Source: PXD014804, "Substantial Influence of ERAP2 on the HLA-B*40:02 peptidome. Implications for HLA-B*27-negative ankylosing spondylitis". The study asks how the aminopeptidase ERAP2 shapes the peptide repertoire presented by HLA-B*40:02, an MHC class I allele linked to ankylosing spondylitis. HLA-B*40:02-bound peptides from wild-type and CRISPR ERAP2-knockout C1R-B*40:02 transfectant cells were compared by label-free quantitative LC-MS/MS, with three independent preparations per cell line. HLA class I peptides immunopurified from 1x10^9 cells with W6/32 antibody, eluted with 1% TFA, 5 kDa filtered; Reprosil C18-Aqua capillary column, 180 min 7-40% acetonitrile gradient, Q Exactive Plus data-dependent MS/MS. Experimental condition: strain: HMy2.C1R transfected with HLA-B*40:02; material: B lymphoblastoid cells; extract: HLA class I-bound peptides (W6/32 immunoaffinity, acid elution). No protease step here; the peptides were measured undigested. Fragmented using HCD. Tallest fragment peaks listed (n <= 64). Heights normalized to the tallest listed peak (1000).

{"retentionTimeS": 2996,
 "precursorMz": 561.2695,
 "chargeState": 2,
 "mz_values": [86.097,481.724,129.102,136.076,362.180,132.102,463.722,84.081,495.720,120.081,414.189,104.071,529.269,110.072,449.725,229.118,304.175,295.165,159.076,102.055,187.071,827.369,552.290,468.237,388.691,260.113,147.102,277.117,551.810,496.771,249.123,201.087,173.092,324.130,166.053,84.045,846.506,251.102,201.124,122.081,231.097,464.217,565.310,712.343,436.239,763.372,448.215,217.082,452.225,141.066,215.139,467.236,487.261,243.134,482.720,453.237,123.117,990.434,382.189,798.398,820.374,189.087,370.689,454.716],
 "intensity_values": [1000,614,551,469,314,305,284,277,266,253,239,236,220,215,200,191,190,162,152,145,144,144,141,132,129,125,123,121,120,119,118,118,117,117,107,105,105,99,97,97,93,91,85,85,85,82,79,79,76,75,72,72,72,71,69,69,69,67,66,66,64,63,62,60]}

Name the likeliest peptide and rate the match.
#1 GEHKIM(+15.99)DYI	99%

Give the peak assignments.
E-18 immonium 84.045, K-17 immonium 84.081, L/I immonium 86.097, E immonium 102.055, H immonium 110.072, y1 132.102, Y immonium 136.076, a2 159.076, b2 187.071, y2 295.165, b3 324.130, b7^2+ 414.189, y7-64^2+ 436.239, b4 452.225, y7^2+ 468.237, b8^2+ 495.720, precursor-64^2+ 529.269, b5 565.310, b6 712.343, b7-64 763.372, b7 827.369, b8 990.434

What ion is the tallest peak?
The peak at m/z 86.097 is the ion L/I immonium, which here means the immonium ion of leucine or isoleucine.